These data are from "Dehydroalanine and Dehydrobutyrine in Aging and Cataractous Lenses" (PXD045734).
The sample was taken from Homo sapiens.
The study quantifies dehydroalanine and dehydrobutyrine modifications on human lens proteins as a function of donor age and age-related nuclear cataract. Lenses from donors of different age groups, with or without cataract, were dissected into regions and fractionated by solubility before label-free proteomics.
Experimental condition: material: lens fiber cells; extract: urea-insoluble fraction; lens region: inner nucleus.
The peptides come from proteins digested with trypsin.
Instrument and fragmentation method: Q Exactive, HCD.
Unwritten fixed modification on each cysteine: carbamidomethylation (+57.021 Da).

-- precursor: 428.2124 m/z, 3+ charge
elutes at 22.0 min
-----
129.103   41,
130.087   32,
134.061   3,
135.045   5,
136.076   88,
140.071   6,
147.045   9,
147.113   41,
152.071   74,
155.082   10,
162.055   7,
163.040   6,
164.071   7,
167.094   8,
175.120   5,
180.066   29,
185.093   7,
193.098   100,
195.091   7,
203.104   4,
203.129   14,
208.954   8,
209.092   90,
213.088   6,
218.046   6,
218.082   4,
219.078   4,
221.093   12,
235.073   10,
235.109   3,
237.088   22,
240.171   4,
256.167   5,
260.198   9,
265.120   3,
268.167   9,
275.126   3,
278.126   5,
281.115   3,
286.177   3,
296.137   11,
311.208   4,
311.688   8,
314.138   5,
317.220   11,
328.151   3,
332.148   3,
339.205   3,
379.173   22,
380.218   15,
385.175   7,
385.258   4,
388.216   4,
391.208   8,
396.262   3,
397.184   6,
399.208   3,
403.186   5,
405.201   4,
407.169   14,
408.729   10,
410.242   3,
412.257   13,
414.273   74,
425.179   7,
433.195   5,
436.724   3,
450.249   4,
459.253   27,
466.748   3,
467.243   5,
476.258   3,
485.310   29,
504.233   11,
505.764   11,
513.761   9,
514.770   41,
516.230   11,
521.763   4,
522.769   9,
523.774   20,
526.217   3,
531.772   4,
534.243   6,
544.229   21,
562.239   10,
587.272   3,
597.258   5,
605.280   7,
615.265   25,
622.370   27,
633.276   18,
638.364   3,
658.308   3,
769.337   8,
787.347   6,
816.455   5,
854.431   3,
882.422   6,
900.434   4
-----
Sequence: unidentified
Observed mass: 1281.615 Da